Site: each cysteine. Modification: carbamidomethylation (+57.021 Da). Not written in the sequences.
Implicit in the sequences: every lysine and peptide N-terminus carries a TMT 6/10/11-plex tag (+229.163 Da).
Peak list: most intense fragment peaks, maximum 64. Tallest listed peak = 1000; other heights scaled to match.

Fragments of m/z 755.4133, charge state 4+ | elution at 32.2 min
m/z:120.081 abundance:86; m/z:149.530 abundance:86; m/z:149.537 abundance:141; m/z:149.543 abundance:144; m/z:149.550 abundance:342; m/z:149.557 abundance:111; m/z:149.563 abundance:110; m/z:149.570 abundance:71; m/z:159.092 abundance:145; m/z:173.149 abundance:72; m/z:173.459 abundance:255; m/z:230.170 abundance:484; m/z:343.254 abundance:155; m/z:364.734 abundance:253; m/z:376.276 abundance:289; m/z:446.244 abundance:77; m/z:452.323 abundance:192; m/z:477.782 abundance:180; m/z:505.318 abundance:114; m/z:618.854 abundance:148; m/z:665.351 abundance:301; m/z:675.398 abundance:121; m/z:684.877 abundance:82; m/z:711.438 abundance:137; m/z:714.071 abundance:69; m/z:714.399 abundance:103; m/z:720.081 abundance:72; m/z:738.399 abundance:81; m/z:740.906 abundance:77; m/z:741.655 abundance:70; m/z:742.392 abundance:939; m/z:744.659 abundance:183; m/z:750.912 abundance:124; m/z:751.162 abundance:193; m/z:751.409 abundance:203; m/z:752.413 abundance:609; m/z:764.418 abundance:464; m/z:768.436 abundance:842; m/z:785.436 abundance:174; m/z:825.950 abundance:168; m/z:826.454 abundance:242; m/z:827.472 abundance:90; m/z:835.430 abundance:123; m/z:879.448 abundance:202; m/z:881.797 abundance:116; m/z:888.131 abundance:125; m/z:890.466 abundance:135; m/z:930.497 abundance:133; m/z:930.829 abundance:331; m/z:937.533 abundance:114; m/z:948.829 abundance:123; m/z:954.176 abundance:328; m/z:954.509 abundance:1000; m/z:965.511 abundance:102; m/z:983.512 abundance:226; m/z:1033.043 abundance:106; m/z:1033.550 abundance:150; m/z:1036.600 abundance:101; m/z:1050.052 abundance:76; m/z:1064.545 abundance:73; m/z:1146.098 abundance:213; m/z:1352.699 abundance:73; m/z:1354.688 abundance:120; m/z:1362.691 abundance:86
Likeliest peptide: ITQRPEVWEDWLKDVCEK [very strong]
Modified residues: only the fixed ones
Elemental formula: C128[13C]12H219N30[15N]3O38S
Calculated monoisotopic mass: 3017.6253 Da
Error: -0.4 ppm
Share of listed intensity explained: 62%
Backbone bonds with an ion: 14 of 17
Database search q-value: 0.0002
Protein: Putative malate dehydrogenase 1B (MDH1B, Q5I0G3)
Residues: 37-54
Protein's organism: Homo sapiens
Matched peaks: immonium W = 159.092 | whole tag = 230.170 | b1 = 343.254 | b4^2+ = 364.734 | y1 = 376.276 | b6^2+ = 477.782 | y2 = 505.318 | y6^2+ = 618.854 | y3 = 665.351 | y7^2+ = 675.398 | b9^2+ = 684.877 | b4-NH3 = 711.438 | b13^3+ = 714.071 | b13^3+ iso1 = 714.399 | b10^2+ = 742.392 | p-H2O^4+ = 750.912 | p-NH3^4+ = 751.162 | p-NH3^4+ iso1 = 751.409 | b14^3+ = 752.413 | y4 = 764.418 | y8^2+ = 768.436 | b15^3+ = 785.436 | y9^2+ = 825.950 | y9^2+ iso1 = 826.454 | b11^2+ = 835.430 | y5 = 879.448 | b17^3+ = 881.797 | y10^2+ = 890.466 | b6-NH3 = 937.533 | y11^2+ = 983.512 | y12^2+ = 1033.043 | y12^2+ iso1 = 1033.550 | b7-NH3 = 1036.600 | y14^2+ = 1146.098

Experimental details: The sample comes from Homo sapiens. Experimental condition: material: sperm from semen; clinical group: normal. Proteolysis: trypsin. Recorded with HCD fragmentation (instrument: Orbitrap Fusion).